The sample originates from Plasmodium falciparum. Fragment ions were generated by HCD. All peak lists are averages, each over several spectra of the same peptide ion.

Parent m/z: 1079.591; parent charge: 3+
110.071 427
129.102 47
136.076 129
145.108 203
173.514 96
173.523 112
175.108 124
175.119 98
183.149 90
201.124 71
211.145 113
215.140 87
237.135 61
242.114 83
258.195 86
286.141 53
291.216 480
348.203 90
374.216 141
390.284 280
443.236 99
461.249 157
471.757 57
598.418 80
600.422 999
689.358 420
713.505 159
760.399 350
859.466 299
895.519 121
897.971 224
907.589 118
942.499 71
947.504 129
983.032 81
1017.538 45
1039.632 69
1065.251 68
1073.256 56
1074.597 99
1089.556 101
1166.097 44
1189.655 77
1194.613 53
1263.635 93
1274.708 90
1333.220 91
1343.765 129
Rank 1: (itraq4)-TGASIDAVTESGLTPLHVASFMGHLPIVK(itraq4) - confident, 99%
Mods: an iTRAQ 4-plex tag on the N-terminus and an iTRAQ 4-plex tag on K29; Formula: C140[13C]6H238N36[15N]2O42S; Bonds covered: 15 of 28
What each peak is: 291.216 (y1) | 390.284 (y2) | 600.422 (y4) | 713.505 (y5) | 907.589 (y7) | 1343.765 (y11) | 895.519 (y15(2+)) | 1189.655 (y21(2+)) | 1274.708 (y23(2+)) | 374.216 (b3) | 461.249 (b4) | 689.358 (b6) | 760.399 (b7) | 859.466 (b8) | 1089.556 (b10) | 897.971 (b17(2+)) | 947.504 (b18(2+)) | 983.032 (b19(2+)) | 443.236 (b4-18) | 942.499 (b9-18) | 1017.538 (b20-18(2+)) | 183.149 (int PL-28) | 201.124 (int SI) | 211.145 (int PL) | 215.140 (int LT) | 237.135 (int HV) | 286.141 (int DAV) | 348.203 (int PLH) | 110.071 (imm H) | 145.108 (whole tag)